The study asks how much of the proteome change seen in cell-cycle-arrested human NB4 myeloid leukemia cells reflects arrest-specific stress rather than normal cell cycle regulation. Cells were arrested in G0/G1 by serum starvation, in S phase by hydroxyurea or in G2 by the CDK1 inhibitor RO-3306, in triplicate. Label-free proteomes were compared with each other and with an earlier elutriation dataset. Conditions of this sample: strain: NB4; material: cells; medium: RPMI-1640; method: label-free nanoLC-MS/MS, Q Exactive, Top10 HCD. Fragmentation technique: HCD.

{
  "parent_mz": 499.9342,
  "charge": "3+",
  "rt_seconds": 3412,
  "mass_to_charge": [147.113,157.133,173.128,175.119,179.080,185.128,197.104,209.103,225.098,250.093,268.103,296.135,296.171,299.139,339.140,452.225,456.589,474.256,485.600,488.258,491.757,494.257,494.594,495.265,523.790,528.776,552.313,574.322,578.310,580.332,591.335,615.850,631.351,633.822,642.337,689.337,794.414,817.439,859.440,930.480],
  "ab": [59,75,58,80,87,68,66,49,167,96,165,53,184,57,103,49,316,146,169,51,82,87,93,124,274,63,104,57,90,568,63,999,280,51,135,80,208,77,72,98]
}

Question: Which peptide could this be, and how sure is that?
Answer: (carb)-SHALVAGIDRYPR
Assignment confidence: 0.99

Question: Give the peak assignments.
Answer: y1 175.119, y4 591.335, y4++ 296.171, y8++ 474.256, y9++ 523.790, y10++ 580.332, y11++ 615.850, y12+++ 456.589, b2 268.103, b3 339.140, b4 452.225, y5-NH3 689.337, y7-NH3 859.440, y8-NH3 930.480, b2-H2O 250.093, p-NH3+++ 494.257, int AL-CO 157.133, int AL 185.128, int HA 209.103, p-NH3+++ isotope 494.594